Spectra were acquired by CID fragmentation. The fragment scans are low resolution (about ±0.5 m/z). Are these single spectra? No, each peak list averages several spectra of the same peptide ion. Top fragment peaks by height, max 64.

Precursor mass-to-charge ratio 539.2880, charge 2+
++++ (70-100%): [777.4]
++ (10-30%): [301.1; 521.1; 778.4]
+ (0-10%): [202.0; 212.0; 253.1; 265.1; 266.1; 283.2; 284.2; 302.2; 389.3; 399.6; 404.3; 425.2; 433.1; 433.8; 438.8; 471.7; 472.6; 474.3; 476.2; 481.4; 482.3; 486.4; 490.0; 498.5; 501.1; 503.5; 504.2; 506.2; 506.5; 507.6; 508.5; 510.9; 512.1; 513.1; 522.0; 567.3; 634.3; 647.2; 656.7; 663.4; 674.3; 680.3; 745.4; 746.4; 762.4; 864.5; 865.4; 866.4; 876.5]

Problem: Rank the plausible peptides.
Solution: NSVPIYTQR, 99%

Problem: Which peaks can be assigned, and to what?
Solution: 202.0 [b2] | 283.2 [b3-H2O] | 301.1 [b3] | 389.3 [y6++] | 438.8 [y7++] | 567.3 [y4] | 663.4 [y5-NH3] | 777.4 [y6] | 778.4 [y6 iso1] | 876.5 [y7]

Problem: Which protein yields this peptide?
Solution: Hydrolase C26A3.11 (SPAC26A3.11, Q10166), residues 298 to 306.